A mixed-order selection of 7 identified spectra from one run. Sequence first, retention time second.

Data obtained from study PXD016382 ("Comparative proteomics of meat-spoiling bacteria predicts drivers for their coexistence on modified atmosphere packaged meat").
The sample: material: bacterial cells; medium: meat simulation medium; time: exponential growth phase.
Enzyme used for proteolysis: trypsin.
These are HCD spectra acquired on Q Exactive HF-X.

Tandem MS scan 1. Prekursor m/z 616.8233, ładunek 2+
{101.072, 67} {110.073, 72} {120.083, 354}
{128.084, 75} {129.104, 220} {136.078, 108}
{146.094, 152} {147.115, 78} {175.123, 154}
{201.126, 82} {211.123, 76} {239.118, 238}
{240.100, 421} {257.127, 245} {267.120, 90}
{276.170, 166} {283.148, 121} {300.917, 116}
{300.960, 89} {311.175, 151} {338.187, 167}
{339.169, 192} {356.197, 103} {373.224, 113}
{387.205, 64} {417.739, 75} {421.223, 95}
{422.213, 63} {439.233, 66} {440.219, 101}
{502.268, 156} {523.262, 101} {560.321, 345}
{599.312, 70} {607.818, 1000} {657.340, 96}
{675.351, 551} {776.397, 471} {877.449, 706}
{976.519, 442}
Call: QQVTTN[Deamidated]GQVTR (prob. 99%)
What each peak is: 101.072 is a1, 175.123 is y1, 201.126 is internal VT, 239.118 is b2-H2O, 240.100 is b2-NH3, 257.127 is b2, 276.170 is y2, 338.187 is b3-H2O, 339.169 is b3-NH3, 356.197 is b3, 439.233 is b4-H2O, 440.219 is b4-NH3, 560.321 is y5, 607.818 is parent-H2O^2, 657.340 is y6-H2O, 675.351 is y6, 776.397 is y7, 877.449 is y8, 976.519 is y9
Elution time: 24.9 minutes

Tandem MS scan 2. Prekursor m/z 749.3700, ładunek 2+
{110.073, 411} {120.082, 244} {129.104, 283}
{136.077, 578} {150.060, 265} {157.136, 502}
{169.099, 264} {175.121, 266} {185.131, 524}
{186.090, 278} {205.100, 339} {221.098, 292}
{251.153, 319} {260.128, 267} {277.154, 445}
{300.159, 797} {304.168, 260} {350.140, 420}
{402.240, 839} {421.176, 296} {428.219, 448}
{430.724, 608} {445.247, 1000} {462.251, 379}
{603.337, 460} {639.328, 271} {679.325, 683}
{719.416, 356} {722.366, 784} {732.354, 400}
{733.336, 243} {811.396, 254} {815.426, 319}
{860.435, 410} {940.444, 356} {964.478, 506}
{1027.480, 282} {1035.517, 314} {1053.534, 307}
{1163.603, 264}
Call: LADYAPLHNPANAM (prob. 99%)
What each peak is: 110.073 is imm H, 136.077 is imm Y, 150.060 is y1, 157.136 is a2, 185.131 is b2, 221.098 is y2, 300.159 is b3, 350.140 is internal ADY, 421.176 is internal ADYA, 445.247 is internal YAPL, 462.251 is internal PLHN, 639.328 is b12^2, 964.478 is y9, 1035.517 is y10, 1163.603 is b11
Elution time: 46.1 minutes

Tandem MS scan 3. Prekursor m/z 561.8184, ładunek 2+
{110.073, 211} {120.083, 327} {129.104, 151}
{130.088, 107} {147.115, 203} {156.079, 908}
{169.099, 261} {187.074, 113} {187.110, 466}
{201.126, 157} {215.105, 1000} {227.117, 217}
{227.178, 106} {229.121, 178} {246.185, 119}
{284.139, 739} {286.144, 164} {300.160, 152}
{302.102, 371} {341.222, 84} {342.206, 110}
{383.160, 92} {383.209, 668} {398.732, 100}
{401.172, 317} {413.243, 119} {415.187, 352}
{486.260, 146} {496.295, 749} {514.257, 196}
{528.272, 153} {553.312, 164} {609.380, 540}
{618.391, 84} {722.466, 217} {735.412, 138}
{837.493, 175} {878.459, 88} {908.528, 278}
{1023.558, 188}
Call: VDADLIIVGAH (prob. 99%)
What each peak is: 110.073 is imm H, 156.079 is y1, 187.074 is internal DA, 187.110 is a2, 201.126 is internal DL-CO, 215.105 is b2, 227.117 is y2, 227.178 is internal LI, 229.121 is internal DL, 284.139 is y3, 286.144 is b3, 300.160 is internal ADL, 302.102 is internal DAD, 341.222 is internal IVGA, 342.206 is internal DLI, 383.160 is b4-H2O, 383.209 is y4, 401.172 is b4, 413.243 is internal ADLI, 415.187 is internal DADL, 486.260 is a5, 496.295 is y5, 514.257 is b5, 609.380 is y6, 722.466 is y7, 837.493 is y8, 908.528 is y9, 1023.558 is y10
Elution time: 51.3 minutes

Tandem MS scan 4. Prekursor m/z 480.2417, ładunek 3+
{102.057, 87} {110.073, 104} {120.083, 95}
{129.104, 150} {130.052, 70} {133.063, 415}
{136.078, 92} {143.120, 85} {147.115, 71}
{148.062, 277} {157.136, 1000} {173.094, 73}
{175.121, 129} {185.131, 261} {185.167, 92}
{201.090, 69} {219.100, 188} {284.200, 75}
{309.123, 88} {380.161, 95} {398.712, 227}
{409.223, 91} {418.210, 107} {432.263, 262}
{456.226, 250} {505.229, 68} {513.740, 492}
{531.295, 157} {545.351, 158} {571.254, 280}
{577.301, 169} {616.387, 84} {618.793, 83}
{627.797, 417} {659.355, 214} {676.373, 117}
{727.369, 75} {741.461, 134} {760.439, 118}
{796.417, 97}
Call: AILDN[Deamidated]DHQINER (prob. 99%)
What each peak is: 102.057 is imm E, 110.073 is imm H, 157.136 is a2, 175.121 is y1, 185.131 is b2, 398.712 is y6^2, 418.210 is y3, 456.226 is y7^2, 505.229 is y8-NH3^2, 513.740 is y8^2, 531.295 is y4, 571.254 is y9^2, 618.793 is y10-H2O^2, 627.797 is y10^2, 659.355 is y5, 796.417 is y6
Elution time: 35.1 minutes

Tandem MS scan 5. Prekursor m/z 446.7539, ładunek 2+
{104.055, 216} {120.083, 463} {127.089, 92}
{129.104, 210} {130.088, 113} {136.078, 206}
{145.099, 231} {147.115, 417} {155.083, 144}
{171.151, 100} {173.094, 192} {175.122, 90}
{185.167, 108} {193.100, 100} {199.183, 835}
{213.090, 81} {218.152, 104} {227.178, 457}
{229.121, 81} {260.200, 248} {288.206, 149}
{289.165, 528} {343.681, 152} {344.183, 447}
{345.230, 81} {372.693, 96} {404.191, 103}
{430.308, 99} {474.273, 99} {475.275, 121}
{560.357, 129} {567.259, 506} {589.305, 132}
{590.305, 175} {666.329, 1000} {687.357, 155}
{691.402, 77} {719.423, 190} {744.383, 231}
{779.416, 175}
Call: LLVYN[Deamidated]NR (prob. 98%)
What each peak is: 136.078 is imm Y, 175.122 is y1, 199.183 is a2, 227.178 is b2, 289.165 is y2, 404.191 is y3, 567.259 is y4, 666.329 is y5, 779.416 is y6
Elution time: 37.8 minutes

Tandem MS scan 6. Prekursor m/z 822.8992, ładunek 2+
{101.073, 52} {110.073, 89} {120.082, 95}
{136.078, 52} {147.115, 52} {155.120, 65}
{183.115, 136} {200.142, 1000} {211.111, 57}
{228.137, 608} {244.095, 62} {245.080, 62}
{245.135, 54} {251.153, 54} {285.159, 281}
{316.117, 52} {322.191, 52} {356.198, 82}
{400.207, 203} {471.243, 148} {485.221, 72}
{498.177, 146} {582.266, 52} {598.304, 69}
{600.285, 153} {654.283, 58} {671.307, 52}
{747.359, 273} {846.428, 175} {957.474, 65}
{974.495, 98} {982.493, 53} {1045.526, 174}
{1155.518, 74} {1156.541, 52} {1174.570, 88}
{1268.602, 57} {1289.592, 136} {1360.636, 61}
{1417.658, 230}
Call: NLGADEAQVFEAHLM (prob. 99%)
What each peak is: 101.073 is imm Q, 110.073 is imm H, 120.082 is imm F, 200.142 is a2, 211.111 is b2-NH3, 228.137 is b2, 244.095 is internal GAD, 245.080 is internal DE, 245.135 is y2-H2O, 251.153 is internal HL, 285.159 is b3, 316.117 is internal ADE, 322.191 is internal AHL, 356.198 is b4, 400.207 is y3, 471.243 is y4, 485.221 is internal FEAH, 600.285 is y5, 654.283 is b7-NH3, 671.307 is b7, 747.359 is y6, 846.428 is y7, 974.495 is y8, 1045.526 is y9, 1156.541 is b11-H2O, 1174.570 is y10, 1289.592 is y11, 1360.636 is y12, 1417.658 is y13
Elution time: 57.2 minutes

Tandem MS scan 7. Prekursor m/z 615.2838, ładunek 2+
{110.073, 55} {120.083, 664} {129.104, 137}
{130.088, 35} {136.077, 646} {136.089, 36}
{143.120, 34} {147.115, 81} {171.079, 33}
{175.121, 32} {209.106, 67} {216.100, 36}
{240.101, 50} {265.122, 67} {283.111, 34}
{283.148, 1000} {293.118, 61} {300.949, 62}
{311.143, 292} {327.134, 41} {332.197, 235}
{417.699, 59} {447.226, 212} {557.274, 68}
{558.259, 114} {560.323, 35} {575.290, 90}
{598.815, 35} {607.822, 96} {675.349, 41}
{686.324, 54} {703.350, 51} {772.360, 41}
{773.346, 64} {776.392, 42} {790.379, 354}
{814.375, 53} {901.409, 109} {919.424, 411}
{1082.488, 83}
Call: FYESQQN[Deamidated]GQK (prob. 99%)
What each peak is: 120.083 is imm F, 129.104 is y1-H2O, 130.088 is y1-NH3, 136.077 is imm Y, 147.115 is y1, 216.100 is internal SQ, 265.122 is internal YE-CO, 283.148 is a2, 293.118 is internal YE, 311.143 is b2, 332.197 is y3, 447.226 is y4, 558.259 is y5-NH3, 575.290 is y5, 686.324 is y6-NH3, 703.350 is y6, 773.346 is y7-NH3, 790.379 is y7, 901.409 is y8-H2O, 919.424 is y8, 1082.488 is y9
Elution time: 24.9 minutes